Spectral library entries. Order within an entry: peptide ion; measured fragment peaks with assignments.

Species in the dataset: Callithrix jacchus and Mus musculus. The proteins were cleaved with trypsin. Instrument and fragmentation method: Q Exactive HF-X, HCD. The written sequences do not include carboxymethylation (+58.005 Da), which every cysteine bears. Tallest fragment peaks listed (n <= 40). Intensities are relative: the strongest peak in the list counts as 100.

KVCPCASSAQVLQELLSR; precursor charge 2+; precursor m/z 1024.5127
147.113 14
159.092 18
175.119 39 y1
183.149 35
197.129 15
201.123 15 int LS
204.086 21
211.143 27 b2-NH3
212.576 36
215.139 18
227.175 17 int LL
245.095 21
288.204 14
304.222 14
326.170 32
389.186 32 b3
498.218 59
645.284 22
745.415 16 y6
810.365 100
830.416 39 y15 2+
858.492 18 y7
910.926 19 y16 2+
951.449 15 y17-H2O 2+
960.449 19 y17 2+
996.478 15
1006.471 17
1007.468 19
1085.617 15 y9
1156.655 15 y10
1196.656 16
1197.699 20
1243.703 28 y11
1330.728 46 y12
1401.781 21 y13
1402.737 16
1480.780 16
1562.739 14
1659.825 71 y15
1661.810 14
Match confidence: 99%

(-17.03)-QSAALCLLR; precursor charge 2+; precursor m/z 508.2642
72.081 26
74.060 7
84.045 6 a1
84.081 11
86.097 100 imm L/I
87.056 6
88.040 5
101.071 6 imm Q
110.071 94
115.051 4
115.087 9
120.081 42
129.102 10
130.087 4
136.076 10
147.113 5
157.133 8
175.119 27 y1
187.144 28
201.123 6
204.134 5
224.102 14
226.119 7
252.098 9 b3-H2O
257.139 11
270.108 25 b3
271.175 5 y2-NH3
275.105 5 int LC
288.203 12 y2
304.198 4
313.150 25 a4
332.194 4
341.145 38 b4
401.286 15 y3
454.230 5 b5
481.255 23
562.301 61 y4
587.293 4
675.384 29 y5
746.422 6 y6
Match confidence: 99%